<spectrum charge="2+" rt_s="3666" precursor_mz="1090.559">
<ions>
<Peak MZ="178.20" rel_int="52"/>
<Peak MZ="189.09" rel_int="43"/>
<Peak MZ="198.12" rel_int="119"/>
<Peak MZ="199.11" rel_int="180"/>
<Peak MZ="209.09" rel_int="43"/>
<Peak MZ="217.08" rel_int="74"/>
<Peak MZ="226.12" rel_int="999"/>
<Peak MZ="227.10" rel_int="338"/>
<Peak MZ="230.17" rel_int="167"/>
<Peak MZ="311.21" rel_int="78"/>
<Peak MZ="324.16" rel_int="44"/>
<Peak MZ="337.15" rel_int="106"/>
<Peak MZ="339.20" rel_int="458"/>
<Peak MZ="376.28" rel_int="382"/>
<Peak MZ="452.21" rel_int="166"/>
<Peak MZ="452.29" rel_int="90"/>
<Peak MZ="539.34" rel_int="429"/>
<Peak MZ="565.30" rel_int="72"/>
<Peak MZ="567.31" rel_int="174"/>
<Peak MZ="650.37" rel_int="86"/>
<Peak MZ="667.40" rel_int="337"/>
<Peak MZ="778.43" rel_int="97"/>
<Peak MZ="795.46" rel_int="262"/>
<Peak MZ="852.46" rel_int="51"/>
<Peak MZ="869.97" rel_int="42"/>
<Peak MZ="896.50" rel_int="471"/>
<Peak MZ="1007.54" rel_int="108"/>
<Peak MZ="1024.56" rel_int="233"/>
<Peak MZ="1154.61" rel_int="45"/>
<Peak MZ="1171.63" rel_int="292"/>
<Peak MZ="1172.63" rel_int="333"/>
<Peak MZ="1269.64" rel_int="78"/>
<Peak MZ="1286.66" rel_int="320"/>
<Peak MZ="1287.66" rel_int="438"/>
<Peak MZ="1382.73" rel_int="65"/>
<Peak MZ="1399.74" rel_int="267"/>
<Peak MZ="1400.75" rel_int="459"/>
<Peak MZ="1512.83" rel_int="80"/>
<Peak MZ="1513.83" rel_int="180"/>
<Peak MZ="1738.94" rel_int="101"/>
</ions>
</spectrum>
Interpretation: SEPEPQILDFQTQQYK(+229.16) (near certain)
Modified residues: a TMT 6/10/11-plex tag on K16 | Formula: C95[13C]4H151N22[15N]O32 | Calculated mass: 2179.1000 Da | Explained intensity: 87% | Bond coverage: 11 of 15 | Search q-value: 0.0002 | Observed mass: 2179.103 Da | Residues whose order the peaks leave open: S1-E2, P3-Q6
Peak identities: 189.09 a2, 198.12 internal-PQ-CO, 199.11 internal-EP-CO, 209.09 internal-EP-H2O, 217.08 b2, 226.12 internal-PQ, 227.10 internal-EP, 230.17 whole tag, 324.16 internal-PEP, 339.20 internal-PQI, 376.28 y1, 452.21 internal-PEPQ, 452.29 internal-PQIL, 539.34 y2, 565.30 internal-PEPQI, 567.31 internal-PQILD, 650.37 y3-NH3, 667.40 y3, 778.43 y4-NH3, 795.46 y4, 896.50 y5, 1007.54 y6-NH3, 1024.56 y6, 1154.61 y7-NH3, 1171.63 y7, 1172.63 y7+i, 1269.64 y8-NH3, 1286.66 y8, 1287.66 y8+i, 1382.73 y9-NH3, 1399.74 y9, 1512.83 y10

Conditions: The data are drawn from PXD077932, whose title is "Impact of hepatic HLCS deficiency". The sample was taken from Mus musculus. Cleavage enzyme: trypsin. MS2 spectra: HCD, acquired on Orbitrap Fusion Lumos.